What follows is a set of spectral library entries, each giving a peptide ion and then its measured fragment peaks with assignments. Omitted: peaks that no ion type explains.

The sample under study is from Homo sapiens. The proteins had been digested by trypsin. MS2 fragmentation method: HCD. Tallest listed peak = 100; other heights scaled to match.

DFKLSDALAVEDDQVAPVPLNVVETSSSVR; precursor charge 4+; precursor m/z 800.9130
101.071, 12 Q immonium;
102.055, 9 E immonium;
120.081, 37 F immonium;
141.102, 14 internal AP-CO;
143.118, 15 internal AV-CO;
157.133, 5 internal AL-CO;
158.092, 5 y1-NH3;
169.097, 20 internal AP;
169.133, 32 internal PV-CO;
171.113, 14 internal AV;
173.129, 13 internal LS-CO;
175.119, 30 y1;
183.113, 7 internal LS-H2O;
183.149, 41 internal PL-CO;
185.128, 5 internal AL;
186.124, 15 internal NV-CO;
197.128, 19 internal PV;
200.139, 5 internal QV-CO;
201.123, 16 internal LS;
211.144, 28 internal PL;
214.118, 9 internal NV;
216.097, 11 internal DQ-CO;
228.134, 9 internal QV;
229.118, 16 internal VE;
231.061, 9 internal DD;
235.107, 8 a2;
244.092, 17 internal DQ;
268.166, 12 internal VAP;
274.187, 6 y2;
294.181, 5 internal PVP;
300.156, 5 internal DAL;
313.187, 5 internal NVV;
325.187, 69 internal PLN;
343.161, 6 internal DQV;
359.119, 15 internal DDQ;
361.219, 11 y3;
387.189, 7 internal LSDA;
391.197, 5 b3;
424.256, 33 internal VPLN;
448.252, 19 y4;
459.170, 6 internal VEDD;
481.251, 7 b9++;
488.162, 8 internal EDDQ;
504.282, 10 b4;
523.327, 8 internal PLNVV;
535.284, 29 y5;
591.315, 6 b5;
635.842, 5 y12-NH3++;
636.331, 66 y6;
644.349, 17 y12++;
706.334, 7 b6;
747.359, 15 y7-H2O;
759.363, 6 b7-H2O;
765.372, 100 y7;
777.376, 23 b7;
846.437, 9 y8-H2O;
864.442, 95 y8;
872.448, 7 b8-H2O;
890.462, 22 b8;
943.496, 6 b9-H2O;
945.506, 5 y9-H2O;
961.499, 30 b9;
963.509, 24 y9;
1060.557, 14 b10;
1077.553, 27 y10;
1287.690, 27 y12
Posterior probability: 0.99

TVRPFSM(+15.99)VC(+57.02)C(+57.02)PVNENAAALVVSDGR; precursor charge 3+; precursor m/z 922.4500
102.056, 12 E immonium;
112.087, 10 R-NH3 immonium;
120.081, 63 F immonium;
133.043, 29 C(cam) immonium;
157.109, 9 y1-H2O;
158.092, 14 y1-NH3;
173.129, 31 a2;
175.119, 62 y1;
201.123, 24 b2;
232.141, 100 y2;
256.167, 8 internal AAL;
311.173, 10 internal PVN;
357.161, 8 internal C(+57.02)PV;
357.224, 10 b3;
418.209, 8 b7++;
434.200, 24 y4;
533.265, 42 y5;
632.337, 46 y6;
745.422, 53 y7;
816.457, 54 y8;
835.408, 11 b7;
887.497, 65 y9;
934.478, 29 b8;
958.529, 33 y10;
1072.565, 31 y11;
1190.537, 11 b10-CH4SO;
1201.612, 11 y12;
1254.553, 25 b10
Posterior probability: 0.90

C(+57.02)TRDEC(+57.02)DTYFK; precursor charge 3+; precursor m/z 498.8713
102.055, 24 E immonium;
120.081, 58 F immonium;
129.102, 71 y1-H2O;
130.086, 66 y1-NH3;
133.043, 63 a1;
136.076, 81 Y immonium;
147.113, 100 y1;
217.082, 6 internal DT;
234.091, 7 a2;
237.123, 16 internal TY-CO;
258.104, 3 b4-H2O++;
258.597, 4 b4-NH3++;
265.118, 8 internal TY;
267.109, 18 b4++;
294.181, 56 y2;
331.631, 9 b5++;
362.134, 10 internal DTY-H2O;
377.114, 3 internal C(+57.02)DT;
380.144, 3 internal DTY;
411.648, 4 b6++;
417.178, 3 y6++;
457.245, 24 y3;
469.160, 4 b7++;
492.867, 9 prec-H2O+++;
493.203, 15 prec-H2O+++ 13C;
510.679, 7 b8-H2O++;
516.187, 21 b4-NH3;
519.685, 10 b8++;
533.214, 16 b4;
558.293, 33 y4;
634.263, 12 a5;
644.245, 4 b5-H2O;
645.230, 21 b5-NH3;
655.310, 8 y5-H2O;
658.783, 10 y10-H2O++;
662.256, 37 b5;
667.790, 30 y10++;
673.318, 34 y5;
833.353, 9 y6;
920.281, 4 b7-NH3;
937.305, 10 b7;
1038.360, 13 b8;
1201.424, 3 b9
Posterior probability: 0.99

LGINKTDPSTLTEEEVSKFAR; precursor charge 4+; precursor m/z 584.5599
102.055, 22 E immonium;
120.081, 38 F immonium;
143.118, 43 a2;
158.091, 6 y1-NH3;
167.082, 12 internal PS-H2O;
171.113, 28 b2;
175.119, 37 y1;
185.092, 18 internal PS;
187.109, 7 internal VS;
187.144, 44 internal TL-CO;
197.128, 18 internal TL-H2O;
198.124, 6 internal SK-H2O;
203.103, 27 internal TE-CO;
213.087, 13 internal DP;
215.139, 24 internal TL;
216.133, 9 internal SK;
228.135, 8 internal IN;
231.097, 34 internal TE;
241.082, 18 internal EE-H2O;
243.146, 21 internal NK;
246.156, 16 y2;
259.092, 16 internal EE;
285.157, 8 internal GIN;
342.128, 6 internal TEE-H2O;
354.213, 7 y6++;
360.139, 13 internal TEE;
393.224, 36 y3;
409.729, 9 y7-H2O++;
459.220, 14 internal NKTD;
474.250, 13 y8-H2O++;
483.256, 16 y8++;
489.182, 7 internal TEEE;
521.321, 25 y4;
538.770, 16 y9-H2O++;
547.779, 14 y9++;
589.298, 8 y10-H2O++;
591.328, 6 y5-NH3;
598.300, 49 y10++;
608.351, 100 y5;
654.842, 12 y11++;
696.359, 8 y12-H2O++;
705.367, 10 y12++;
707.421, 55 y6;
742.411, 29 b7;
797.411, 19 y14++;
836.462, 53 y7;
896.443, 9 y16-H2O++;
947.499, 9 y8-H2O;
965.504, 61 y8;
1027.548, 6 b10;
1076.530, 9 y9-H2O;
1094.546, 33 y9;
1195.597, 42 y10;
1308.680, 7 y11
Posterior probability: 0.99